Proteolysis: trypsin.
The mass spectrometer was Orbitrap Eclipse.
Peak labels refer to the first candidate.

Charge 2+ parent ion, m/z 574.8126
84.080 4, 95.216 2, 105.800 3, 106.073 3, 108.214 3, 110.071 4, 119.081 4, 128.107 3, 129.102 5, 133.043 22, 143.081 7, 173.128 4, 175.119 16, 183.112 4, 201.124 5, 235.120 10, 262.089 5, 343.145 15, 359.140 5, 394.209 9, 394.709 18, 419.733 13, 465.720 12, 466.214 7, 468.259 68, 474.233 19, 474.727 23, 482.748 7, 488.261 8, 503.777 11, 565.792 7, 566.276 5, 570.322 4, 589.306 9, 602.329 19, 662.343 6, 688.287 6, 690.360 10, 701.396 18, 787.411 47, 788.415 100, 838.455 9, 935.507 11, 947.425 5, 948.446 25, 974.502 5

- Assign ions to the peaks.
  y1 +R 175.119
y4 +PSD 474.233
y5 +K 602.329
y6 +V 701.396
y7 +H 838.455
y7 2+ 419.733
y8 +P 935.507
y8 2+ 468.259
y9 2+ +A 503.777
b2 +AA 143.081
b10 974.502
imm K-NH3 84.080
imm H 110.071

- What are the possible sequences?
  - AAAPHVKPSDR - confident

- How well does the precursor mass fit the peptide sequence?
  m/z (calc) = 574.8122; error = +0.7 ppm.

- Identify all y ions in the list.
  y1, y4, y5, y6, y7, y8 and y9.

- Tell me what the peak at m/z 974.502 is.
  m/z 974.502 corresponds to b10, i.e. the first 10 residues (AAAPHVKPSD), charge 1+.

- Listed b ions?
  b2 and b10.